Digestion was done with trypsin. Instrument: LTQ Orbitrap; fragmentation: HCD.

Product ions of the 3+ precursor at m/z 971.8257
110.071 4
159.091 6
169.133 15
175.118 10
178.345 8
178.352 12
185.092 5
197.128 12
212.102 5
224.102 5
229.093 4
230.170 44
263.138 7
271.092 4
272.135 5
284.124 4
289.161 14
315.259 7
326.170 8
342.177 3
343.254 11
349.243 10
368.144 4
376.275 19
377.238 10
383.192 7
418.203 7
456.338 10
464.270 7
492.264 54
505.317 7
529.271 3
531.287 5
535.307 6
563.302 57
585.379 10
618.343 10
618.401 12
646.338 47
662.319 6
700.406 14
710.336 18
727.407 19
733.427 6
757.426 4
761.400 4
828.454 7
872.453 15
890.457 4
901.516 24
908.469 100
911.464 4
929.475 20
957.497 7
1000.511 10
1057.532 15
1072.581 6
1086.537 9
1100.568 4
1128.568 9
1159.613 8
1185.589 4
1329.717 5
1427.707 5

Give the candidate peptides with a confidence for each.
[+229.1629]-IIEDGDGAGAGTTVNNLEETPVIENR (confidence 0.99)

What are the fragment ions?
175.118 (y1) | 230.170 (tag ion) | 272.135 (y2-NH3) | 289.161 (y2) | 315.259 (a1) | 342.177 (internal NNL) | 343.254 (b1) | 418.203 (y3) | 456.338 (b2) | 531.287 (y4) | 585.379 (b3) | 700.406 (b4) | 727.407 (y6) | 757.426 (b5) | 828.454 (y7) | 872.453 (b6) | 911.464 (b7-H2O) | 929.475 (b7) | 957.497 (y8) | 1000.511 (b8) | 1057.532 (b9) | 1086.537 (y9) | 1100.568 (a10) | 1128.568 (b10) | 1185.589 (b11) | 1427.707 (y12)

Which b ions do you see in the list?
b1, b2, b3, b4, b5, b6, b7, b8, b9, b10 and b11.

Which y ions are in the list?
y1, y2, y3, y4, y6, y7, y8, y9 and y12.